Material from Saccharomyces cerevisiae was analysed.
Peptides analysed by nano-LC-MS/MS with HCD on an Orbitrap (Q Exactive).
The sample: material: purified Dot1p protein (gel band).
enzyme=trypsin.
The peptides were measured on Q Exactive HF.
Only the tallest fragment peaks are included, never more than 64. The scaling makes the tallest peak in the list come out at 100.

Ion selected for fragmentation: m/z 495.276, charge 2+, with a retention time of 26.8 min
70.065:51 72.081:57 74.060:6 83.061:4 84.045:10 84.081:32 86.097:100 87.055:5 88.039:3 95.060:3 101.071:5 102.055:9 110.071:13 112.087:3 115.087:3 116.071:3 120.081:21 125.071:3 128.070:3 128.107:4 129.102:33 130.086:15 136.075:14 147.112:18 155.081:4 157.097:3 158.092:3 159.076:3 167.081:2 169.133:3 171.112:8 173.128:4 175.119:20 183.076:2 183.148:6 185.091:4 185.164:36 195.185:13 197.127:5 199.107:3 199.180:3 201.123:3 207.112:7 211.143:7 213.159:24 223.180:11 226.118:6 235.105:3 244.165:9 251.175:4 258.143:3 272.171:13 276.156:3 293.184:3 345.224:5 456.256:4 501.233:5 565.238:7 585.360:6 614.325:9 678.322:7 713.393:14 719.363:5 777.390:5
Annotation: y(1) at 175.119, y(4) at 565.238, y(5) at 678.322, y(6) at 777.390, b(2) at 213.159, y(1)-NH3 at 158.092, y(5)-CH4SO at 614.325, y(6)-CH4SO at 713.393, a(2) at 185.164, imm(V) at 72.081, imm(Q-NH3) at 84.045, imm(L/I) at 86.097, imm(D) at 88.039, imm(Q) at 101.071, imm(R-NH3) at 112.087
Leading candidate: VLVIQM(+15.99)DR [98%]
Formula: C42H76N12O13S